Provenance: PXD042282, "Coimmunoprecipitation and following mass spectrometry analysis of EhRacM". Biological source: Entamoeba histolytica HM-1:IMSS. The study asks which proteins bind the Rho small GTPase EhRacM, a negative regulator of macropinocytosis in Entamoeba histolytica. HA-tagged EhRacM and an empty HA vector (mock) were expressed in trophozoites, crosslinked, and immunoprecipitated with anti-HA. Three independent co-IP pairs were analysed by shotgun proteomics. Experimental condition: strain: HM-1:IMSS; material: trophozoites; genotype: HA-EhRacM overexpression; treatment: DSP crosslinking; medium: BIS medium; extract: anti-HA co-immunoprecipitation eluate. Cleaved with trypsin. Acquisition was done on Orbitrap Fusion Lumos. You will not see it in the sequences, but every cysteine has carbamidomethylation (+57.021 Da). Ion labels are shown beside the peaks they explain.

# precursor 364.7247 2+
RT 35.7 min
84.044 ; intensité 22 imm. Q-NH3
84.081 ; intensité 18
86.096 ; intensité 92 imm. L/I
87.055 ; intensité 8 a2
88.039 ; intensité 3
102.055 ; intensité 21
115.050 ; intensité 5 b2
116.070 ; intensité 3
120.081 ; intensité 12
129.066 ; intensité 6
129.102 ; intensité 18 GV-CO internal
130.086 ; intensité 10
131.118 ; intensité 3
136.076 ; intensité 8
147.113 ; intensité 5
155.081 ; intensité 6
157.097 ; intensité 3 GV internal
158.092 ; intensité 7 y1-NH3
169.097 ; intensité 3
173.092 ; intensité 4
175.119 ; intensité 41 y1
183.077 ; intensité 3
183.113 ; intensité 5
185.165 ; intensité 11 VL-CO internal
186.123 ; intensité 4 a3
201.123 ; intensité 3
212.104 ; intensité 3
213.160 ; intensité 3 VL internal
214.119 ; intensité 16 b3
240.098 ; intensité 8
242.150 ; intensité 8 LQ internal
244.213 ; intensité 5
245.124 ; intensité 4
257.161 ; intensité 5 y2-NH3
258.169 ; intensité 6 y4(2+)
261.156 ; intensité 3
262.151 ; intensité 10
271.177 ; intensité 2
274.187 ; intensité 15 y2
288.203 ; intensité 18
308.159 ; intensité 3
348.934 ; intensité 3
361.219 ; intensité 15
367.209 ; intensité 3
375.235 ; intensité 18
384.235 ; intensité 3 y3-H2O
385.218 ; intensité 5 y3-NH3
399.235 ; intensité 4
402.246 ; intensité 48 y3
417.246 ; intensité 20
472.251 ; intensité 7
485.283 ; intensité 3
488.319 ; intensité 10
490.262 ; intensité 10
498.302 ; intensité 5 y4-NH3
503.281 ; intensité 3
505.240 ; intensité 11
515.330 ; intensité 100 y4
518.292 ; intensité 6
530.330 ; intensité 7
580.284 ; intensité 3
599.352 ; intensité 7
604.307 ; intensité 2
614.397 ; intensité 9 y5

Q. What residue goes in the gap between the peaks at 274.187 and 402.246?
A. A gap of 128.059 fits glutamine (Q), residue mass 128.059.

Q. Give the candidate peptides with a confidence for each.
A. GGVLQVR
Estimated confidence: secure, 98%
Probable second peptide in the scan: KNFDVEVSR, 3+, precursor 365.19. Ions: y2 at 262.15, y3 at 361.22, y4 at 490.26, b4 at 505.24, b5 at 604.31